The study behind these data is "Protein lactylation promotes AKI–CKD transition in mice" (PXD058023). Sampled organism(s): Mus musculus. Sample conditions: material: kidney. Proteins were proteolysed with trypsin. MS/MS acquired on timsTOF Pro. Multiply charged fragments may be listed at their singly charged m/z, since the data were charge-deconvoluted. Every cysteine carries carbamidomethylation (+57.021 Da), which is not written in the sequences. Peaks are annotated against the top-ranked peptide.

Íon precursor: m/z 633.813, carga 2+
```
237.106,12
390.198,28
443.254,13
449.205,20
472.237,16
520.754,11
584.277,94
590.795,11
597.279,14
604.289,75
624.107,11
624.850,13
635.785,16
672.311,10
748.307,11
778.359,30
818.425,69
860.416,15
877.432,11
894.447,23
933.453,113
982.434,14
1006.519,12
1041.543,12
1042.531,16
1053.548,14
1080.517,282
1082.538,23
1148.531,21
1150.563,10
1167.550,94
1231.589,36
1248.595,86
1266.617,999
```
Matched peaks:
mz,ion
390.198,y3
604.289,y5
818.425,y6
933.453,y7
1080.517,y8
1167.550,y9
584.277,y9^2+
449.205,b4
778.359,b6
877.432,b7
472.237,y4-NH3
860.416,b7-NH3
1266.617,precursor
Interpretation: VSFDK[+86.0368]DVNEK
Assignment confidence: probable, 90%
Competing matches: none found
Modifications: hydroxyisobutyrylation on K5; Chemical formula: C55H87N13O21; Theoretical neutral mass: 1265.6139 Da; Backbone bonds with an ion: 7 of 9; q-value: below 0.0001; Protein's organism: Mus musculus